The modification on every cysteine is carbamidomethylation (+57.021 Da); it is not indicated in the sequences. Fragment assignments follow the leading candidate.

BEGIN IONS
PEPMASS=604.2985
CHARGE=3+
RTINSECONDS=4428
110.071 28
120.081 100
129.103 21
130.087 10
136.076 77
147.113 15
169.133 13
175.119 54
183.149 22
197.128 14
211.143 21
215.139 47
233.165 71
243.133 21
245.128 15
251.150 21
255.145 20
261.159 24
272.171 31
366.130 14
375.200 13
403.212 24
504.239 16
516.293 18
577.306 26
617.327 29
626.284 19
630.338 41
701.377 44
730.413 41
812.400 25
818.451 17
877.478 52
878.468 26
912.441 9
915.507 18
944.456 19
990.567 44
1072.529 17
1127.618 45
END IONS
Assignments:
175.119 → y1
272.171 → y2
403.212 → y3
516.293 → y4
630.338 → y5
701.377 → y6
944.456 → y8
1072.529 → y9
261.159 → b2
626.284 → b5
255.145 → y2-NH3
812.400 → y7-NH3
233.165 → a2
366.130 → int SDY
120.081 → imm F
136.076 → imm Y
Suggested sequence: FISDYLQDQANLMPR [99%]
Theoretical neutral mass: 1809.8720 Da | Precursor mass error: +0.9 ppm | Explained intensity: 51% | Bonds covered: 10 of 14 | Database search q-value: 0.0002 | Organism: Apis mellifera

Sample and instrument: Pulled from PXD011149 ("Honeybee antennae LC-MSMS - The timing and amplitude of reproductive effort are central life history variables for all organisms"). Derived from Apis mellifera. Protease for the digest: trypsin. Acquisition instrument: Q Exactive.